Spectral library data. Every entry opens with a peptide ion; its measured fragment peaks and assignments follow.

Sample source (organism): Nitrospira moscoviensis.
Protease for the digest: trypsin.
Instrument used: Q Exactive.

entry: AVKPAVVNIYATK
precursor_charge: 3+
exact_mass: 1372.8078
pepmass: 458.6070
mz_array: [100.112, 129.102, 130.086, 136.075, 141.102, 143.117, 147.112, 167.055, 169.096, 171.112, 183.148, 186.123, 200.138, 204.133, 207.112, 214.117, 225.042, 226.153, 228.133, 230.148, 235.106, 239.093, 247.178, 248.159, 268.164, 269.688, 272.104, 297.190, 299.060, 301.185, 319.159, 319.195, 327.200, 336.152, 338.168, 339.201, 351.237, 355.231, 367.230, 368.265, 374.170, 391.195, 396.259, 398.275, 424.254, 445.244, 462.230, 464.250, 467.293, 481.272, 482.258, 495.330, 523.321, 533.288, 548.353, 566.362, 595.342, 609.364, 665.424, 692.358, 709.384, 720.349, 779.468, 808.443]
intensity_array: [7, 100, 18, 36, 8, 41, 36, 14, 32, 13, 10, 7, 37, 11, 7, 16, 11, 7, 23, 11, 16, 15, 6, 58, 41, 11, 11, 13, 10, 7, 8, 48, 7, 8, 9, 7, 12, 7, 10, 12, 7, 13, 50, 10, 13, 6, 7, 9, 22, 6, 62, 11, 23, 6, 10, 65, 20, 8, 7, 12, 35, 6, 6, 6]
annotation: [null, "y1-H2O", "y1-NH3", "imm(Y)", "b3-H2O 2+", "a2", "y1", null, "int PA", "b2", null, "int VN-CO", "int NI-CO", null, "int YA-CO", "int VN", null, "int KP", "int NI", "y2-H2O", "int YA", null, null, "y2", "int PAV", null, null, "int KPA", null, "y3-H2O", null, "y3", "int VNI", "int YAT", null, null, null, null, "int PAVV", "a4", null, "int NIY", "b4", null, null, null, "int NIYA", "y4-H2O", "b5", "y9-NH3 2+", "y4", null, null, null, "b6-H2O", "b6", "y5", null, "b7", "y6-NH3", "y6", null, "b8", null]
Reliability: high

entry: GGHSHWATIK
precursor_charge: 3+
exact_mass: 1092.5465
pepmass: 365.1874
mz_array: [76.890, 84.081, 85.102, 85.414, 86.097, 91.054, 91.826, 92.851, 92.907, 105.339, 110.071, 111.117, 114.605, 117.587, 120.080, 129.102, 130.065, 130.086, 141.102, 147.112, 153.574, 153.585, 157.133, 159.091, 167.091, 170.059, 175.118, 191.322, 207.087, 209.032, 212.011, 218.148, 224.605, 225.096, 237.133, 251.045, 252.049, 252.106, 253.049, 254.889, 260.195, 268.974, 301.170, 317.644, 321.201, 331.640, 351.658, 367.161, 432.279, 448.200, 470.324, 476.196, 494.847, 510.020, 661.686, 1096.102]
intensity_array: [7, 95, 11, 7, 100, 6, 8, 6, 8, 8, 52, 15, 7, 8, 10, 81, 27, 60, 9, 53, 7, 7, 8, 83, 7, 14, 21, 7, 9, 8, 10, 7, 15, 14, 10, 18, 28, 10, 10, 11, 12, 8, 9, 14, 20, 11, 8, 17, 10, 12, 8, 13, 8, 7, 7, 8]
annotation: [null, "imm(K-NH3)", null, null, "imm(L/I)", null, null, null, null, null, "imm(H)", null, null, null, null, "y1-H2O", null, "y1-NH3", null, "y1", null, null, null, "imm(W)", null, null, null, null, "int HS-H2O", null, null, null, null, "int HS", null, null, null, "b3", null, null, "y2", null, "y5-NH3 2+", null, null, "b6 2+", null, "b7 2+", "y4", "a5", null, "b5", null, null, null, null]
Reliability: high

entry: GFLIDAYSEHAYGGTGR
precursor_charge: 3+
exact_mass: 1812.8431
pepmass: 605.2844
mz_array: [129.101, 130.085, 136.075, 147.112, 153.583, 155.080, 175.117, 177.102, 181.107, 197.127, 199.106, 199.179, 205.096, 209.102, 211.143, 217.079, 227.100, 229.116, 233.163, 249.122, 262.109, 279.096, 300.154, 318.179, 341.826, 342.205, 357.248, 370.134, 372.223, 409.698, 447.227, 516.313, 607.319, 610.291, 629.400, 681.325, 692.297, 721.364, 728.462, 818.386, 841.535, 924.574, 947.425, 1013.459, 1034.457, 1097.480]
intensity_array: [24, 30, 64, 36, 13, 13, 25, 100, 12, 15, 13, 27, 56, 13, 14, 11, 16, 18, 14, 13, 10, 11, 13, 26, 10, 11, 15, 13, 51, 32, 31, 31, 28, 52, 32, 54, 35, 13, 70, 38, 13, 15, 17, 14, 26, 14]
annotation: [null, null, "imm(Y)", null, null, null, "y1", "a2", "int HA-CO", null, null, null, "b2", "int HA", null, "int SE", null, "int ID", null, null, null, null, "int IDA", "b3", null, null, null, null, null, "y8 2+", "y5", null, null, "y6", null, "y7", "y13 2+", null, null, "y8", null, null, "y9", null, "y10", null]
Reliability: high

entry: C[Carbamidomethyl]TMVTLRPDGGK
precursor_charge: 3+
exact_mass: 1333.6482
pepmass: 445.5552
mz_array: [100.076, 102.091, 104.053, 110.071, 115.086, 116.016, 123.116, 125.071, 128.107, 129.102, 130.086, 133.043, 136.075, 143.081, 145.049, 147.112, 149.045, 157.096, 167.055, 169.097, 171.076, 172.042, 175.118, 184.169, 187.144, 189.068, 203.120, 205.100, 216.079, 223.063, 225.042, 231.116, 233.094, 234.089, 244.075, 245.913, 257.161, 261.155, 262.085, 265.877, 274.186, 283.886, 341.016, 342.996, 359.027, 371.239, 371.713, 375.112, 414.269, 422.236, 429.086, 471.771, 473.234, 537.291, 583.318, 629.333, 682.385, 683.401, 715.367, 742.413, 813.423, 814.426, 843.466, 942.531]
intensity_array: [2, 100, 11, 2, 2, 3, 18, 3, 7, 14, 7, 14, 3, 5, 6, 6, 6, 5, 26, 2, 5, 2, 5, 7, 2, 10, 16, 5, 3, 3, 7, 3, 5, 9, 3, 3, 3, 13, 5, 2, 73, 3, 5, 4, 91, 2, 4, 3, 4, 11, 2, 9, 3, 3, 5, 3, 4, 4, 4, 4, 2, 3, 15, 7]
annotation: [null, null, "imm(M)", null, null, null, null, null, null, "y1-H2O", "y1-NH3", "a1", null, null, null, "y1", null, null, null, null, null, null, null, null, null, null, null, null, null, null, null, null, null, "a2", "b2-H2O", null, null, "y3", "b2", null, null, null, null, null, null, "int TLR", "y7 2+", "b3-H2O", null, "y8 2+", null, "y9 2+", "y5", "y10 2+", null, "y6", null, null, null, "y7", null, null, "y8", "y9"]
Reliability: high

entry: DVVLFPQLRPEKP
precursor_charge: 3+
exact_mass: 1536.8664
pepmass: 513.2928
mz_array: [110.071, 116.070, 120.080, 127.086, 129.102, 130.065, 130.086, 133.042, 136.075, 143.117, 147.043, 147.112, 158.091, 159.091, 175.118, 185.164, 187.107, 201.122, 213.158, 215.102, 217.132, 226.154, 233.127, 233.163, 234.098, 237.134, 244.164, 245.127, 261.122, 261.158, 269.123, 273.117, 276.063, 290.145, 311.675, 354.211, 358.212, 363.156, 381.164, 381.715, 382.213, 389.213, 409.191, 425.248, 430.251, 430.754, 449.229, 482.779, 491.268, 502.296, 519.263, 537.255, 615.379, 616.382, 625.368, 626.361, 762.444, 763.449, 849.491, 850.476, 859.482, 860.500, 964.550, 965.566]
intensity_array: [48, 26, 56, 6, 22, 10, 7, 17, 100, 7, 6, 12, 7, 7, 66, 16, 59, 9, 14, 26, 65, 10, 30, 17, 6, 6, 35, 43, 19, 11, 6, 9, 6, 6, 16, 7, 16, 5, 14, 6, 7, 17, 5, 13, 5, 31, 7, 15, 5, 47, 8, 14, 54, 72, 9, 5, 36, 97, 14, 5, 5, 28, 17, 7]
annotation: [null, "y1", "imm(F)", null, null, null, null, null, null, null, null, null, null, null, null, null, "y3 2+", null, null, "b2", null, "y2-H2O", null, null, null, null, "y2", null, null, null, null, null, null, null, null, null, null, null, null, null, null, null, null, "y7-H2O 2+", null, null, null, "y8 2+", null, null, null, null, null, null, null, "y5", null, null, "y7-H2O", "y7-NH3", null, null, "y8", null]
Reliability: high